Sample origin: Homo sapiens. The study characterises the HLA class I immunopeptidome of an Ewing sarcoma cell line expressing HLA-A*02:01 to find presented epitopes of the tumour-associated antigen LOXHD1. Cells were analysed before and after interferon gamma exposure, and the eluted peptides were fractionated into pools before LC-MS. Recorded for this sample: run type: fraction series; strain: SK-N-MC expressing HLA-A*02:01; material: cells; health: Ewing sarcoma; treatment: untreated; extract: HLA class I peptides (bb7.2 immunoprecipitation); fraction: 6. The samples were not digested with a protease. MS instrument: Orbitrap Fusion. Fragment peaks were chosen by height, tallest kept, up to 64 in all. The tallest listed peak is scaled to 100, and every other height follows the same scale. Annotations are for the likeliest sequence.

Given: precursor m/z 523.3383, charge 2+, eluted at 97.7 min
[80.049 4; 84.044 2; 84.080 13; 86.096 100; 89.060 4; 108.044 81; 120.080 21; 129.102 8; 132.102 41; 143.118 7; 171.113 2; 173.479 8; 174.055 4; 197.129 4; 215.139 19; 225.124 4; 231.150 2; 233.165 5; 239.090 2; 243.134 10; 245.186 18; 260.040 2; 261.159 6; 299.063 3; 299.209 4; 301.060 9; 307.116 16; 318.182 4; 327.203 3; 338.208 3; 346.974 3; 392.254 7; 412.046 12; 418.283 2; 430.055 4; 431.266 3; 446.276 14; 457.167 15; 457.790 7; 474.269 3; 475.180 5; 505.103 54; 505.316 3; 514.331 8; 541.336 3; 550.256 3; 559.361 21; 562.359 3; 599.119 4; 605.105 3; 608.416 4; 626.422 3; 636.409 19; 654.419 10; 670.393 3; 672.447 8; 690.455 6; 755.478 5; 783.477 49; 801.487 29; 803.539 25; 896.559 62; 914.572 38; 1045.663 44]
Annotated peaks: 132.102 (y1), 245.186 (y2), 392.254 (y3), 562.359 (y5), 690.455 (y6), 803.539 (y7), 243.134 (b2), 541.336 (b5), 654.419 (b6), 801.487 (b7), 914.572 (b8), 457.790 (b8++), 225.124 (b2-H2O), 338.208 (b3-H2O), 636.409 (b6-H2O), 783.477 (b7-H2O), 896.559 (b8-H2O), 215.139 (a2), 626.422 (a6), 514.331 (prec-H2O++), 1045.663 (prec), 143.118 (int(GI-CO)), 171.113 (int(GI)), 233.165 (int(IF-CO)), 261.159 (int(IF)), 299.209 (int(IKG)), 318.182 (int(GIF)), 431.266 (int(GIFL)), 446.276 (int(KGIF)), 84.044 (imm E-H2O), 84.080 (imm K-NH3), 86.096 (imm L/I), 120.080 (imm F)
Ranking:
* EIIKGIFLL, 0.99
Calculated monoisotopic mass: 1044.6583 Da; Error: +3.6 ppm; Explained intensity: 66%; Bond coverage: 7 of 8; Observed mass: 1044.662 Da; Order not fixed by the main ion series: E1-I2